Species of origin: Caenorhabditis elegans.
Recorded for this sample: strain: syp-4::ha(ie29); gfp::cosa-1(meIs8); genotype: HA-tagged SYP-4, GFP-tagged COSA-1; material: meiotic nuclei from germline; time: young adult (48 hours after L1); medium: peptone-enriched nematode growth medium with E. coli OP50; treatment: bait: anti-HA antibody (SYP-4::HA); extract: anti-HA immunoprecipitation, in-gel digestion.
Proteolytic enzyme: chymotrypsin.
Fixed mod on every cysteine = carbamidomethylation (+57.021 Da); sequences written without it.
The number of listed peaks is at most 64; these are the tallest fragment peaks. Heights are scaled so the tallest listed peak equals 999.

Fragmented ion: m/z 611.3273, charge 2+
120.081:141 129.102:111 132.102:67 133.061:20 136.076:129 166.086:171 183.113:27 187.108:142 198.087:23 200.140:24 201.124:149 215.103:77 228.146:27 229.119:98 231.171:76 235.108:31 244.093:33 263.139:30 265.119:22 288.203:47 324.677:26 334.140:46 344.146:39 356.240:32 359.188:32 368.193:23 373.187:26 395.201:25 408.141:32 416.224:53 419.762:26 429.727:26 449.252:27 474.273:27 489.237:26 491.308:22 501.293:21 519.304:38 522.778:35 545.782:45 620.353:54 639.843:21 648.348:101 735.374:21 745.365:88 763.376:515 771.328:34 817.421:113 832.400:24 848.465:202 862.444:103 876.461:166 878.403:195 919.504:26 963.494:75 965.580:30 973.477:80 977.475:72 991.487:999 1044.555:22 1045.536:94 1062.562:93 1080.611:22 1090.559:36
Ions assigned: 991.487 [b8], 763.376 [b6], 848.465 [a7], 876.461 [b7], 201.124 [int. DL-CO], 187.108 [int. DV-CO], 136.076 [immonium Y], 648.348 [b5], 229.119 [int. DL], 1062.562 [a9], 745.365 [b6-H2O], 973.477 [b8-H2O], 215.103 [int. DV], 231.171 [y2], 963.494 [a8], 977.475 [y8-NH3], 132.102 [y1], 620.353 [a5], 545.782 [b9²⁺], 344.146 [int. DLD], 519.304 [b4], 1090.559 [b9], 356.240 [b3], 408.141 [int. YED], 228.146 [b2], 324.677 [b5²⁺], 373.187 [b6-H2O²⁺], 429.727 [b7-H2O²⁺], 200.140 [int. AK], 491.308 [a4], 501.293 [b4-H2O]
Potential peptides: {"RAKYEDLDVL": "99%"}
Modifications: none; Elemental formula: C54H88N14O18; Error: -0.0 ppm; Share of listed intensity explained: 68%; Cleavages seen: 8 of 9; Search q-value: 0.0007; From protein: Small ribosomal subunit protein uS15m (mrps-15, Q9NAP9); Location: 96-105; Taxon: Caenorhabditis elegans; Cleavage: one end was not made by the enzyme